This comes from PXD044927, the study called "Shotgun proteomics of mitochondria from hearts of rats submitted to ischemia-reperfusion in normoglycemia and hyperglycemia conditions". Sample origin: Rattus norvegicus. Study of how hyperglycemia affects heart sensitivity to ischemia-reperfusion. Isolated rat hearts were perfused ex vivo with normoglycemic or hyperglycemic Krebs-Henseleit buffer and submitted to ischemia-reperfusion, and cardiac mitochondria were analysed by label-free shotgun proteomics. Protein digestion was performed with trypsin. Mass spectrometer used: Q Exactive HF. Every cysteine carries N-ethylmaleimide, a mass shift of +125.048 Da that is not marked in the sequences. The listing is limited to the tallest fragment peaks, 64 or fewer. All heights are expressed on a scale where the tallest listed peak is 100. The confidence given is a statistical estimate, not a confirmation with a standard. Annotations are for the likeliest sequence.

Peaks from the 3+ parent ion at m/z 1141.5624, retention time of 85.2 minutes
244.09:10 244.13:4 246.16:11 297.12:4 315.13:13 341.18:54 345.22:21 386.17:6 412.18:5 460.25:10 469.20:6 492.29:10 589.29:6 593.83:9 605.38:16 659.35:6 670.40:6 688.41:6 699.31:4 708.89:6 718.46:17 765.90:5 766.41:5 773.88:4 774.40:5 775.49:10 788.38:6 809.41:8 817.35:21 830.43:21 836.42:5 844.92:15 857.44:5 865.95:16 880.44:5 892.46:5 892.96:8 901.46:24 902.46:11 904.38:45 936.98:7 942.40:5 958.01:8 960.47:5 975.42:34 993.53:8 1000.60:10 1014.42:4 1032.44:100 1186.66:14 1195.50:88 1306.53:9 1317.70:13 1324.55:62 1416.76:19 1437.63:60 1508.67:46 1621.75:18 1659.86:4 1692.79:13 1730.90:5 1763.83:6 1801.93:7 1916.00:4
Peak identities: 246.16 (y2); 345.22 (y3); 460.25 (y4); 589.29 (y5); 817.35 (y6); 904.38 (y7); 975.42 (y8); 1032.44 (y9); 1195.50 (y10); 1324.55 (y11); 1437.63 (y12); 1508.67 (y13); 1621.75 (y14); 1692.79 (y15); 1763.83 (y16); 492.29 (b5); 605.38 (b6); 718.46 (b7); 775.49 (b8); 1000.60 (b11); 1186.66 (b13); 593.83 (b13++); 1317.70 (b14); 659.35 (b14++); 1416.76 (b15); 708.89 (b15++); 765.90 (b16++); 1659.86 (b17); 830.43 (b17++); 865.95 (b18++); 1801.93 (b19); 901.46 (b19++); 958.01 (b20++); 993.53 (b21++); 1014.42 (y9-H2O); 1306.53 (y11-H2O); 857.44 (b18-NH3++); 892.46 (b19-H2O++); 892.96 (b19-NH3++); 244.09 (int(NE)); 297.12 (int(NEA-H2O)); 315.13 (int(NEA)); 386.17 (int(NEAA)); 412.18 (int(PGAGE)); 766.41 (b16++ M+1)
Candidate: ILGAHILGPGAGEMVNEAALALEYGASCEDVAR (prob. 0.99)
Backbone bonds with an ion: 24 of 32; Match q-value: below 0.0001; Source protein: Dihydrolipoyl dehydrogenase, mitochondrial (Dld, Q6P6R2); Residues: 450-482; Protein's organism: Rattus norvegicus; Measured neutral mass: 3421.665 Da